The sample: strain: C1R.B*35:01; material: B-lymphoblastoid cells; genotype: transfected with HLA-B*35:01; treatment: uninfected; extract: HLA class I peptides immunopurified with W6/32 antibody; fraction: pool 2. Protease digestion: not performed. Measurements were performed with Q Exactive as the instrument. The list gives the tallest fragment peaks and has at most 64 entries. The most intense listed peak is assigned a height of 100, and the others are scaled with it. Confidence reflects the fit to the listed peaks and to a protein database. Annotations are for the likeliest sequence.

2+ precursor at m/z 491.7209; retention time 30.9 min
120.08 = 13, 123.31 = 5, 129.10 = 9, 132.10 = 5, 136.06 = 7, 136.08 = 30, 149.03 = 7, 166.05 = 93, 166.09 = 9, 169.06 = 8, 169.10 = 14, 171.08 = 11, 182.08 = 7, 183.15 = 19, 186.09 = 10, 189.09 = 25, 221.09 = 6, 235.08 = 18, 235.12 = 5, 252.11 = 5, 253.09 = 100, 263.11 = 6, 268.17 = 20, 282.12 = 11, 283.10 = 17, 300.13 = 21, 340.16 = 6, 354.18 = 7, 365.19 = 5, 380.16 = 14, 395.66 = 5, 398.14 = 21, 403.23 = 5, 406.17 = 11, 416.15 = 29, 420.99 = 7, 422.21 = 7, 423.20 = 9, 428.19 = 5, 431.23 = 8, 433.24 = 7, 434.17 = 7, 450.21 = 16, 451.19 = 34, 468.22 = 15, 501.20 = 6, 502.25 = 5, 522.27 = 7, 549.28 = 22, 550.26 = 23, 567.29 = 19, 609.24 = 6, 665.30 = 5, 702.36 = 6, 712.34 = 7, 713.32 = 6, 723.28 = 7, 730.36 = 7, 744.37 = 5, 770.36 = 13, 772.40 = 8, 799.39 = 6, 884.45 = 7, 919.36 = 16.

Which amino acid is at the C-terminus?
Residue: methionine (M).

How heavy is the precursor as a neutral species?
981.427 Da = 2 × (m/z − 1.00728).

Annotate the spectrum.
y2 253.09
y1 166.05
b5-NH3 451.19
immonium Y 136.08
y3 416.15
y2-CH4SO 189.09
b6-NH3 550.26
b6-H2O 549.28
y3-H2O 398.14
b3 300.13
internal PAV 268.17
b6 567.29
y2-H2O 235.08
b3-NH3 283.10
b5-H2O 450.21
b5 468.22
internal PA 169.10
b4-NH3 380.16
b3-H2O 282.12
b2 186.09
b2-NH3 169.06
internal PAVY 431.23
b7-H2O 712.34
b7 730.36
internal GNPA 340.16
a7 702.36
b7-NH3 713.32
y6-H2O 665.30

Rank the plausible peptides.
- QGNPAVYSM(+15.99): confident

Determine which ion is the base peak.
The peak at m/z 253.09 is the ion y2, which here means the last 2 residues (SM), charge 1+.